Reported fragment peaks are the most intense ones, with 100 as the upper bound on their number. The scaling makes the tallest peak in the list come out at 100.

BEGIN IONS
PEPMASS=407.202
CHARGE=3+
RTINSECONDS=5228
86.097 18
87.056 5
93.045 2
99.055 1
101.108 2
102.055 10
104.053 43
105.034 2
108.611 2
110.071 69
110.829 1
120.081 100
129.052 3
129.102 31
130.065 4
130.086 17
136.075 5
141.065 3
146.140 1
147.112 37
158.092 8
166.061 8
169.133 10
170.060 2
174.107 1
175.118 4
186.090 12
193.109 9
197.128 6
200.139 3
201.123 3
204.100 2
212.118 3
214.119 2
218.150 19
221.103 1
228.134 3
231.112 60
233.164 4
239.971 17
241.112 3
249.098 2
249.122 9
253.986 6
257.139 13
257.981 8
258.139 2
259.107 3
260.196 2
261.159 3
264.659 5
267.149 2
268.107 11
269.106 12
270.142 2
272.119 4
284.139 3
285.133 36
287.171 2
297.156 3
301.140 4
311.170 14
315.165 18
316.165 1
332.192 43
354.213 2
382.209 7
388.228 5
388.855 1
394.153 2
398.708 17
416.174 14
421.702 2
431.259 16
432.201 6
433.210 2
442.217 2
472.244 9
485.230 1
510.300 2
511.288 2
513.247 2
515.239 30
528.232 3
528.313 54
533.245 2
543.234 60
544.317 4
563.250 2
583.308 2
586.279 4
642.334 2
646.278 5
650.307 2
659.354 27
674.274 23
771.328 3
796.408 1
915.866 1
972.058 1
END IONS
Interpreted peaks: 147.112 y1+ +K | 218.150 y2+ +A | 332.192 y3+ +N | 431.259 y4+ +V | 528.313 y5+ +P | 264.659 y5++ | 659.354 y6+ +M | 796.408 y7+ +H | 398.708 y7++ | 472.244 y8++ +F | 129.102 y1-H2O+ | 130.086 y1-NH3+ | 200.139 y2-H2O+ | 201.123 y2-NH3+ | 315.165 y3-NH3+ | 511.288 y5-NH3+ | 259.107 b2-H2O+ | 543.234 b4-H2O+ | 272.119 b4-H2O++ | 674.274 b5-H2O+ | 771.328 b6-H2O+ | 102.055 a1+ | 249.122 a2+ | 169.133 int. PV-CO | 197.128 int. PV | 214.119 int. VN | 241.112 int. HM-CO | 257.139 int. FH-CO | 269.106 int. HM | 285.133 int. FH | 311.170 int. PVN | 382.209 int. PVNA | 416.174 int. FHM | 432.201 int. FFH | 87.056 imm(N) | 101.108 imm(K) | 104.053 imm(M) | 110.071 imm(H) | 120.081 imm(F)
Peptide candidates:
1. EFFHMPVNAK (99%)
PTMs: none; Monoisotopic mass: 1218.5856 Da; Backbone bonds with an ion: 8 of 9; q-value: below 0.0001

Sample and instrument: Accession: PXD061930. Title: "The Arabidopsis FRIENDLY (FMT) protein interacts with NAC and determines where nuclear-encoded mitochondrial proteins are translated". The sample was prepared from Arabidopsis thaliana. Peptides were generated by digestion with trypsin. What were the spectra measured on? Q Exactive Plus.